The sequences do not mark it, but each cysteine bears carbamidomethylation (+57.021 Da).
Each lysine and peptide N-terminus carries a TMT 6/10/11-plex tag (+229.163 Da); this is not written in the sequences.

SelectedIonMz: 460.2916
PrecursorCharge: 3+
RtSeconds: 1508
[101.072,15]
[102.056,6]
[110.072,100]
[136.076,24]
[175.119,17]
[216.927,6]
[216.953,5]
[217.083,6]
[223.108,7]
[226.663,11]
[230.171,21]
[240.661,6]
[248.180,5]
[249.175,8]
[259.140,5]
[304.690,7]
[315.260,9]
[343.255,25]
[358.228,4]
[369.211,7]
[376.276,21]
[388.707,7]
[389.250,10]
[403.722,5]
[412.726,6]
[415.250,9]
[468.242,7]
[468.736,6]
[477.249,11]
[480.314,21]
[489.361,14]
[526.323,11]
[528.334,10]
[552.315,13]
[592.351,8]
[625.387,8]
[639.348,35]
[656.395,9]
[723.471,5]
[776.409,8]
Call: NALQPHLK [moderate]; or LQANPHLK [very low]
Observed mass: 1377.853 Da
Peaks accounted for (first sequence):
ion	m/z
immonium Q	101.072
immonium H	110.072
whole tag	230.171
y1	376.276
b2	415.250
y2	489.361
b3	528.334
b4	656.395
y4	723.471
Probable co-eluting peptide: IHQESELHSYLTR (4+, m/z 461.25): y1 175.119, y3 389.250, b2 480.314, y4 552.315, y5 639.348, y6 776.409

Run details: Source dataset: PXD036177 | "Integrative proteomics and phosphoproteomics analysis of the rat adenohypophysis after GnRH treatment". The sample material stems from Rattus norvegicus. Enzyme: trypsin. Peptides were fragmented with HCD and the spectra were recorded on Q Exactive HF.